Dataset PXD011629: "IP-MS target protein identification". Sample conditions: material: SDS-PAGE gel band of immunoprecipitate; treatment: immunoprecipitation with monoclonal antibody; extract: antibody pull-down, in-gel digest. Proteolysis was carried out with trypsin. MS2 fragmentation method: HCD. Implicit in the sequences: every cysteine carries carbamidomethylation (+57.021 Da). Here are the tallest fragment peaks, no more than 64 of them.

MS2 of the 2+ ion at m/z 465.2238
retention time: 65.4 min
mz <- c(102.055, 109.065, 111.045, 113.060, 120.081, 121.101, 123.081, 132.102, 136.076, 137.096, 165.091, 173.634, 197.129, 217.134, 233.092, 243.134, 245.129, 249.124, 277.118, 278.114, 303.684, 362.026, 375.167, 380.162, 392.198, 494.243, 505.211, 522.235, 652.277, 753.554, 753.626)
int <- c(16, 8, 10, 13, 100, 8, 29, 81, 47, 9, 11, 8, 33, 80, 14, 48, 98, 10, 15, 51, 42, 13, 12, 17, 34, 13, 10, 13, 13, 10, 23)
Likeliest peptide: YNPFFEL
Est. probability: 95%
Formula: C47H60N8O12 | Calculated mass: 928.4331 Da | Precursor mass error: -0.0 ppm | Explained intensity: 72% | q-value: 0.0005 | Protein: Bridge-like lipid transfer protein family member 3A (BLTP3A, Q6BDS2) | Position in protein: 1434-1440 | Residues whose order the peaks leave open: Y1-N2, F5-E6
Interpreted peaks: [(102.055, "Imm-E"), (120.081, "Imm-F"), (132.102, "y1"), (136.076, "Imm-Y"), (217.134, "int. PF-CO"), (243.134, "y2-H2O"), (245.129, "int. PF"), (249.124, "int. FE-CO"), (277.118, "int. FE"), (278.114, "b2"), (375.167, "b3"), (392.198, "int. PFF"), (494.243, "a4"), (505.211, "b4-NH3"), (522.235, "b4"), (652.277, "b5-NH3")]